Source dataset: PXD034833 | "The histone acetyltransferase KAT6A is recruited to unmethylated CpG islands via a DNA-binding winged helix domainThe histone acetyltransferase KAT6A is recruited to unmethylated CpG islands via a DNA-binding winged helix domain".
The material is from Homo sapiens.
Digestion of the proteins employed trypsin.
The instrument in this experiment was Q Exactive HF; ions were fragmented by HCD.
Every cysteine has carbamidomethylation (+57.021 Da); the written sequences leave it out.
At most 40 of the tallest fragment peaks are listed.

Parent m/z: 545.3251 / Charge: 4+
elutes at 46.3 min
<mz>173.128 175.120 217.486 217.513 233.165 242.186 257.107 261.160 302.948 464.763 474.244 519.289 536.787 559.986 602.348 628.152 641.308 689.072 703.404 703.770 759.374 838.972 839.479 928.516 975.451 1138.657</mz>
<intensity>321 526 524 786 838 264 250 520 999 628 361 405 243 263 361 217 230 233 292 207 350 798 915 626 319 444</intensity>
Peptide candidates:
  IFIKPNAQKPLPQALSKER (confidence 99%)
Molecular formula: C100H168N28O26
Error: +1.3 ppm
Cleavages seen: 9 of 18
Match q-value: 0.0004
Species: Homo sapiens
Order not shown by the fragments: P5-K9, P10-L11, P12-Q13, A14-L15, S16-E18
Annotated peaks: y1 = 175.120, y4 = 519.289, y6 = 703.404, y8 = 928.516, y8 2+ = 464.763, y10 = 1138.657, y15 2+ = 838.972, y16 3+ = 602.348, y18 3+ = 689.072, b2 = 261.160, a2 = 233.165, int IK = 242.186, y15 2+ 13C = 839.479